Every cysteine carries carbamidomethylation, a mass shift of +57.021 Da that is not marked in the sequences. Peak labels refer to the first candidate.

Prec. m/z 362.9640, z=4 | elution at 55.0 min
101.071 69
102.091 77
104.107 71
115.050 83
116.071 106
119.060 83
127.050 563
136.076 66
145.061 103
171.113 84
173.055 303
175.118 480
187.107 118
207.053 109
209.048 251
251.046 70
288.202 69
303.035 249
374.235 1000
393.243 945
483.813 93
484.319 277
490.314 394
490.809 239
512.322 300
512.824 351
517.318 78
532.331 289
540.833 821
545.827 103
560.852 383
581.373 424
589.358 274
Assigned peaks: 175.118 y1 +R, 288.202 y2 +L, 484.319 y4 +PV, 581.373 y5 +P, 490.314 y7 2+ +K[GG]R, 540.833 y8 2+ +T, 589.358 y9 2+ +P, 393.243 y9 3+, 173.055 b2 +GD, 145.061 a2
Assignment: GDVPTK[GG]RPPVLR
ID confidence: high
Could also be: none close
PTMs: a diglycine remnant of ubiquitin on K6; Chemical formula: C63H109N21O18; Calculated monoisotopic mass: 1447.8259 Da; Cleavages seen: 8 of 11; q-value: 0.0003; Protein: Large ribosomal subunit protein eL8 (RPL7A, P62424); Residues: 126-137; Precursor neutral mass: 1447.827 Da; Stretches of unproven order: G1-D2, K6-R7, P9-V10

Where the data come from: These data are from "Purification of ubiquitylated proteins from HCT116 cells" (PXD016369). The sample originates from Homo sapiens. Conditions of this sample: strain: HCT116; material: cells; health: colon carcinoma; treatment: untreated; dose: 0 M; time: 0 min; extract: di-Gly peptide enrichment of TUBE-captured ubiquitylated proteins. Protein cleavage by trypsin. Recorded on Q Exactive.